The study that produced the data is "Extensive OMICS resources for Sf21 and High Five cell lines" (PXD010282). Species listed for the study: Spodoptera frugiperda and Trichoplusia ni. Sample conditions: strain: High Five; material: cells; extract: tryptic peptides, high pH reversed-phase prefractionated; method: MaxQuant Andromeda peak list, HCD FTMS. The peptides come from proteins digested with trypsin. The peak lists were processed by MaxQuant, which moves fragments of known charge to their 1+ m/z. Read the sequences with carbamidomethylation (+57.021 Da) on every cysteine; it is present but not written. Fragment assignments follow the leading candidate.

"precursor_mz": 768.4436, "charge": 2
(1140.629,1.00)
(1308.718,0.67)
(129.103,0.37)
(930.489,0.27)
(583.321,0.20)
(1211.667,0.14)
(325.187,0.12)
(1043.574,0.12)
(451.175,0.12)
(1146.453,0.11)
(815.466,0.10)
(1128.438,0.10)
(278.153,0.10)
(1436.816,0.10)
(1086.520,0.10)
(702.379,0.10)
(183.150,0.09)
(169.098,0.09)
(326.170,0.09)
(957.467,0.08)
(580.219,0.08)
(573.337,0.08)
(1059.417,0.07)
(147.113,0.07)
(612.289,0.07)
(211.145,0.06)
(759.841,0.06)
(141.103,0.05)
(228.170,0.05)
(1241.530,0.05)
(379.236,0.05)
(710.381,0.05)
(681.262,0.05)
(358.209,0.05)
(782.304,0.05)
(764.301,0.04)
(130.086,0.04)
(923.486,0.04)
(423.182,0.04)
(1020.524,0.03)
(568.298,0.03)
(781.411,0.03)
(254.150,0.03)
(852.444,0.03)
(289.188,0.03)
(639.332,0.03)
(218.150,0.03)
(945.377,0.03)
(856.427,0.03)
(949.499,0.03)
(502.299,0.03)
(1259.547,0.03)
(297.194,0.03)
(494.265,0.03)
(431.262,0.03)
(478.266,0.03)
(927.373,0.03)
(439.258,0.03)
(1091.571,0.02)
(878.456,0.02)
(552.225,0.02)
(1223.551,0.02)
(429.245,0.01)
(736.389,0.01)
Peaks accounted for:
147.11 → y(1)+ +K
218.15 → y(2)+ +A
289.19 → y(3)+ +A
431.26 → y(5)+ +AA
502.30 → y(6)+ +A
573.34 → y(7)+ +A
702.38 → y(8)+ +E
815.47 → y(9)+ +L
930.49 → y(10)+ +D
1043.57 → y(11)+ +I
1140.63 → y(12)+ +P
1211.67 → y(13)+ +A
1308.72 → y(14)+ +P
1436.82 → y(15)+ +K
228.17 → b(2)+ +VK
129.10 → y(1)-H2O+
130.09 → y(1)-NH3+
211.15 → b(2)-NH3+
379.24 → b(4)-NH3+
141.10 → int PA-CO
169.10 → int PA
297.19 → int KPA
326.17 → int PID
439.26 → int PIDL
494.27 → int PAPID
568.30 → int PIDLE
639.33 → int PIDLEA
Interpretation: VKPAPIDLEAAAAAAK 0.99
Precursor mass error: +0.5 ppm | Share of listed intensity explained: 64% | Bond coverage: 14 of 15 | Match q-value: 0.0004 | From protein: serine--tRNA ligase (LOC113505465, A0A7E5WV00) | Peptide ends: one end was not made by the enzyme | Order taken from the database: none